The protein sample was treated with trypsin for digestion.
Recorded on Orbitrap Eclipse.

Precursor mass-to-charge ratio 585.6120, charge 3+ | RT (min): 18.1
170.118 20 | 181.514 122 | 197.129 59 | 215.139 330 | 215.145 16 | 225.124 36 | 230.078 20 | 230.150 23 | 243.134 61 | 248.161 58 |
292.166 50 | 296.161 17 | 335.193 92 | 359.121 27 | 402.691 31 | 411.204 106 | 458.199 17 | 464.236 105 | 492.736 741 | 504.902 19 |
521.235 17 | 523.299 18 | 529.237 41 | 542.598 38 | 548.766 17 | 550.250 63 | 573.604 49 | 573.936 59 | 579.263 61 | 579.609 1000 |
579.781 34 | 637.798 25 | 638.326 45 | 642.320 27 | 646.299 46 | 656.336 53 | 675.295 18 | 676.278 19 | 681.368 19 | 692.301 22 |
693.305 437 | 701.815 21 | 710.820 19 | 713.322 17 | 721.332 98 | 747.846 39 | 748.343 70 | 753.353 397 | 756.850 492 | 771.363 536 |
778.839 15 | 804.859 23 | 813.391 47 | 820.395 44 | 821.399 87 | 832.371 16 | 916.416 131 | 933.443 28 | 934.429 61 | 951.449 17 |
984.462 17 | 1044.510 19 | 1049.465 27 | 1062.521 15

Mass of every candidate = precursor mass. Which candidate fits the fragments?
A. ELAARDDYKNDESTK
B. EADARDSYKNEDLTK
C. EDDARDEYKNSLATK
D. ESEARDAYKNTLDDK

A.

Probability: 0.99
Fragment annotation: 248.161 -> y(2); 335.193 -> y(3); 464.236 -> y(4); 579.263 -> y(5); 693.305 -> y(6); 821.399 -> y(7); 411.204 -> y(7)^2+; 984.462 -> y(8); 492.736 -> y(8)^2+; 550.250 -> y(9)^2+; 721.332 -> y(12)^2+; 756.850 -> y(13)^2+; 504.902 -> y(13)^3+; 813.391 -> y(14)^2+; 542.598 -> y(14)^3+; 243.134 -> b(2); 656.336 -> b(6); 771.363 -> b(7); 934.429 -> b(8); 1062.521 -> b(9); 646.299 -> b(11)^2+; 710.820 -> b(12)^2+; 804.859 -> b(14)^2+; 230.150 -> y(2)-H2O; 675.295 -> y(6)-H2O; 676.278 -> y(6)-NH3; 402.691 -> y(7)-NH3^2+; 747.846 -> y(13)-H2O^2+; 748.343 -> y(13)-NH3^2+; 225.124 -> b(2)-H2O; 296.161 -> b(3)-H2O; 523.299 -> b(5)-H2O; 638.326 -> b(6)-H2O; 753.353 -> b(7)-H2O; 916.416 -> b(8)-H2O; 1044.510 -> b(9)-H2O; 579.781 -> b(10)-H2O^2+; 701.815 -> b(12)-H2O^2+; 215.139 -> a(2); 579.609 -> prec-H2O^3+; 230.078 -> int ND; 292.166 -> int YK; 359.121 -> int NDE; 458.199 -> int ARDD; 521.235 -> int DYKN